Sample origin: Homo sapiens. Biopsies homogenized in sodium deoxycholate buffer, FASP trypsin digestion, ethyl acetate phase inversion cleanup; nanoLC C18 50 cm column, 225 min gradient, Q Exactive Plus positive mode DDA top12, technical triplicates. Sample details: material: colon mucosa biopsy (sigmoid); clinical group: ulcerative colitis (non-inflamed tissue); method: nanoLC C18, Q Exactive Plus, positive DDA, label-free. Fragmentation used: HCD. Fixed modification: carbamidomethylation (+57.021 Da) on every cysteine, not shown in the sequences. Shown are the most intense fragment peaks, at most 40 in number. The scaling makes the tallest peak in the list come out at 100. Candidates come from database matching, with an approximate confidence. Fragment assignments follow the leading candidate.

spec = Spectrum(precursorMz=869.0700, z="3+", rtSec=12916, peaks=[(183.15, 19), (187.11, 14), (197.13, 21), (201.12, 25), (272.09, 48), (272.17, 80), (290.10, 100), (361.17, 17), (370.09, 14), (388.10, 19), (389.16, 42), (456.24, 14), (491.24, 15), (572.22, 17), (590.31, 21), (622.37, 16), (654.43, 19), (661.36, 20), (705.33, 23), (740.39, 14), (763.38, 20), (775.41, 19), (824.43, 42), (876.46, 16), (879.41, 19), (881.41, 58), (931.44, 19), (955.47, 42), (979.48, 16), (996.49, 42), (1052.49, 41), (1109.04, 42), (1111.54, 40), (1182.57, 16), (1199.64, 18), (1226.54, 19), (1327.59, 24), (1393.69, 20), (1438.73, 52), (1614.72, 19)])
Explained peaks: y4 at 491.24, y5 +V at 590.31, y6 +D at 705.33, y8 +KY at 996.49, y10 +DD at 1226.54, y11 +T at 1327.59, y14 +SSL at 1614.72, y15++ +F at 881.41, y18++ +ENV at 1052.49, y19++ +L at 1109.04, b3 +SSD at 290.10, b4 +V at 389.16, y8-NH3 at 979.48, b3-H2O at 272.09, int(SL) at 201.12, int(VLEN) at 456.24
Candidate peptides:
- SSDVLENVFSSLTDDKYDVAMNR: 99%
Modified residues: none
Formula: C110H173N29O42S
Bonds covered: 11 of 22
Residues the ladder does not order: S1-D3, E6-V8, S10-L12, K16-Y17, A20-R23